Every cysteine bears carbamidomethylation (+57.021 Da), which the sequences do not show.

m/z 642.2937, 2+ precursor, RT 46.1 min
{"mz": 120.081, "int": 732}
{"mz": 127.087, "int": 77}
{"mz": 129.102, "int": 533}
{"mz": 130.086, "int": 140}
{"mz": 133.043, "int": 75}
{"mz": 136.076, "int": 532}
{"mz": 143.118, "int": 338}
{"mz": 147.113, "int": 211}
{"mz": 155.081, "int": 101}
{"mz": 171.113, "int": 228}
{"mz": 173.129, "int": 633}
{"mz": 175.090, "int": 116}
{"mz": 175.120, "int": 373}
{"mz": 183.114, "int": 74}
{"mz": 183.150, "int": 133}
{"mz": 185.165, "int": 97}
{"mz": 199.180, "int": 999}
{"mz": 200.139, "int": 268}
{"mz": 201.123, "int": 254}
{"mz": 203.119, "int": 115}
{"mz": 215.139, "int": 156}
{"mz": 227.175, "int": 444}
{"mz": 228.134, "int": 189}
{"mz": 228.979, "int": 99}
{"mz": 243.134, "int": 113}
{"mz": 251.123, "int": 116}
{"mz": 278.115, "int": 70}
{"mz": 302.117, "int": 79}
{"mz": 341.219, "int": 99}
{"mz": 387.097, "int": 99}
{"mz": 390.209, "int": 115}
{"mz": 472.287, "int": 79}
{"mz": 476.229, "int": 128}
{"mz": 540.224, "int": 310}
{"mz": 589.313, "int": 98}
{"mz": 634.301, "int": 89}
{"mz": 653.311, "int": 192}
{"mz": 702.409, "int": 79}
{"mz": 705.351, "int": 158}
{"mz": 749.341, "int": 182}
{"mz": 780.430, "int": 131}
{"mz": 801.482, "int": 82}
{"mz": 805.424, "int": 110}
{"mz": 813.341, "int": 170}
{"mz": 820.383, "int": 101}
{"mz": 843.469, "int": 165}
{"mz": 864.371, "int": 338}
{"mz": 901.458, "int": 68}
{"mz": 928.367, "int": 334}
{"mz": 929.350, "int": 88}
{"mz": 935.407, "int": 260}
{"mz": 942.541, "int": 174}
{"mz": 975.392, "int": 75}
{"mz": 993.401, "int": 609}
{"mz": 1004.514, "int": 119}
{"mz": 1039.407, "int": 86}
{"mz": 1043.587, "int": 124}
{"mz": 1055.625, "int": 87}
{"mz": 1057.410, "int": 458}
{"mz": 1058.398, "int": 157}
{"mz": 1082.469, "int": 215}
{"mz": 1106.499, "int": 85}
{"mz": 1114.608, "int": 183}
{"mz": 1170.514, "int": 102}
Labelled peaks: y1 +R 175.120, y4 +SM[Oxidation]M 540.224, y5 +L 653.311, y6 +C 813.341, y7 +D 928.367, y8 +E 1057.410, b2 +LL 227.175, y4-CH4SO 476.229, y5-CH4SO 589.313, y6-CH4SO 749.341, y7-CH4SO 864.371, y8-H2O 1039.407, y9-CH4SO 1106.499, a2 199.180, C(cam) immonium 133.043
Best hit: LLEDCLSM[Oxidation]MR
Reliability: 50%
Could also be: LLEDCLSMM[Oxidation]R - 45%
Localization is not certain.

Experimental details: Sample details: organism: Metallosphaera javensis and Candidatus Micrarchaeota ARM-1; material: whole cells; treatment: co-culture with symbiont ARM-1. Enzymatic digestion was performed using trypsin. Data were collected with HCD fragmentation on Orbitrap Exploris 480.